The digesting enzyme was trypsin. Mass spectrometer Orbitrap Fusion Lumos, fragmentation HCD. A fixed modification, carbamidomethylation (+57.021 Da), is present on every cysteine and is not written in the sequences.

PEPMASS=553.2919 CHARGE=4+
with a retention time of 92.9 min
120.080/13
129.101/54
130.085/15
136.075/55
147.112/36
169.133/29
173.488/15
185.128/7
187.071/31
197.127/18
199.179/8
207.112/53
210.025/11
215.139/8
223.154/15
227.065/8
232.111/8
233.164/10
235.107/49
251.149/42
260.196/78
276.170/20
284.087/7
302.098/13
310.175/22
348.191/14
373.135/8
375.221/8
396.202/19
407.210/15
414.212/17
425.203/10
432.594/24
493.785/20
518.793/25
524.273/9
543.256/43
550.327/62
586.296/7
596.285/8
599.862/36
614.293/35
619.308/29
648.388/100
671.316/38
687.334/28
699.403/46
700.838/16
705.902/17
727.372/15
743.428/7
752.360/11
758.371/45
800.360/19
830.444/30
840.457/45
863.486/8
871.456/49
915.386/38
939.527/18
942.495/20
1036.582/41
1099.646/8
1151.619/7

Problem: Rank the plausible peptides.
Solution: HLYEAGEDPVLSRPATVDLK [99%]

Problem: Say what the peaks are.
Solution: y(12)²⁺ = 648.388, y(2) = 260.196, y(10)²⁺ = 550.327, Y immonium = 136.075, y(1)-H2O = 129.101, b(4) = 543.256, b(2) = 251.149, b(8) = 915.386, b(6) = 671.316, y(1) = 147.112, y(11)²⁺ = 599.862, b(5) = 614.293, int. GE = 187.071, int. PV-CO = 169.133, y(12)³⁺ = 432.594, y(9)²⁺ = 493.785, b(3)-H2O = 396.202, b(7) = 800.360, int. PV = 197.127, y(13)²⁺ = 705.902, b(3) = 414.212, a(2) = 223.154, y(1)-NH3 = 130.085, int. GED = 302.098, b(5)-H2O = 596.285, y(10) = 1099.646, int. AGED = 373.135, y(3) = 375.221, int. GED-H2O = 284.087, a(5) = 586.296, y(7) = 743.428